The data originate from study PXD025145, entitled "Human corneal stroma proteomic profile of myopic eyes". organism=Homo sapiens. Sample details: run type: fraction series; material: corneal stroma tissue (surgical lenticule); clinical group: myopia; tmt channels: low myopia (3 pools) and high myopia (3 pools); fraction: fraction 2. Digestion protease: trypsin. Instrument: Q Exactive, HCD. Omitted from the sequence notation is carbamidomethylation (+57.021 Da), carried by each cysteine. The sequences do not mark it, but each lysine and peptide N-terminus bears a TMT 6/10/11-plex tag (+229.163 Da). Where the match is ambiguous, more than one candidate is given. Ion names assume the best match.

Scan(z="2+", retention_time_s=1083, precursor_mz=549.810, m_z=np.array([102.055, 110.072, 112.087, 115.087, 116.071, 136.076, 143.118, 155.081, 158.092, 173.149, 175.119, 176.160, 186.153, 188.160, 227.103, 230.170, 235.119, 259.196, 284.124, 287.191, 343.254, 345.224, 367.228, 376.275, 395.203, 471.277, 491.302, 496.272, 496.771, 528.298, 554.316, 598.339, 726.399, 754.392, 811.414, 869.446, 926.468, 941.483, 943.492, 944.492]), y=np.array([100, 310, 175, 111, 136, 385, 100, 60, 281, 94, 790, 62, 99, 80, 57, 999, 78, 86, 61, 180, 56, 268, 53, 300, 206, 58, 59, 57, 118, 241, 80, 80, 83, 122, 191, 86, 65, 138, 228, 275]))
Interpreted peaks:
m/z 230.170: tag ion
m/z 175.119: y(1)
m/z 158.092: y(1)-NH3
m/z 345.224: y(3)
m/z 528.298: b(4)
m/z 811.414: b(7)
m/z 287.191: b(1)
m/z 112.087: R-NH3 immonium
m/z 754.392: b(6)
m/z 259.196: a(1)
m/z 726.399: a(6)
m/z 284.124: internal GPQ[Deamidated]
m/z 471.277: b(3)
Sequences that fit:
1. GPSGPQ[Deamidated]GIR (firm, 98%)
Modified residues: deamidation on Q6
Formula: C44[13C]4H80N13[15N]O15
Calculated monoisotopic mass: 1097.6032 Da
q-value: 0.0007
From protein: Collagen alpha-2(I) chain (COL1A2, P08123)
Taxon: Homo sapiens
Measured neutral mass: 1097.605 Da
Order not shown by the fragments: P2-S3, P5-Q6